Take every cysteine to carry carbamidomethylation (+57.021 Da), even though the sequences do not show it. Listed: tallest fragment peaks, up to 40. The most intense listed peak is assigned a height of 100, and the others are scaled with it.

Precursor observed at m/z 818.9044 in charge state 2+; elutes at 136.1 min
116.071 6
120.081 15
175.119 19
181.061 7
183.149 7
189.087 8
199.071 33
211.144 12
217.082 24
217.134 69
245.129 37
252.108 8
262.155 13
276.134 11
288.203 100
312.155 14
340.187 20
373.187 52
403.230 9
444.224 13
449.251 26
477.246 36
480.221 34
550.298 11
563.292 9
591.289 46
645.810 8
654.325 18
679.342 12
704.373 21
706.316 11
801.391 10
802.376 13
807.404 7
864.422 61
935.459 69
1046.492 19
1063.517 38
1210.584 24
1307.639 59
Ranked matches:
- ESLPFQAGQEFDLR (almost certain, 99%)
Molecular formula: C73H109N19O24; Theoretical neutral mass: 1635.7893 Da; Matched intensity: 74%; Backbone bonds with an ion: 12 of 13; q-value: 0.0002; From protein: Galectin (lec-4, Q9GNP5); Organism: Caenorhabditis elegans
Peak assignments:
mz,ion
175.119,y1
288.203,y2
403.230,y3
550.298,y4
679.342,y5
807.404,y6
864.422,y7
935.459,y8
1063.517,y9
1210.584,y10
1307.639,y11
654.325,y11 2+
217.082,b2
1046.492,y9-NH3
645.810,y11-NH3 2+
199.071,b2-H2O
312.155,b3-H2O
189.087,a2
183.149,internal-LP-CO
211.144,internal-LP
217.134,internal-PF-CO
245.129,internal-PF
276.134,internal-FQ
373.187,internal-PFQ
444.224,internal-PFQA
120.081,imm(F)

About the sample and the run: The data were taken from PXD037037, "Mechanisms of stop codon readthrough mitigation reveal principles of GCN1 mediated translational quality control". The study covers Caenorhabditis elegans and Homo sapiens. Digestion: trypsin. The mass spectrometer used was Q Exactive HF, with HCD as the fragmentation method.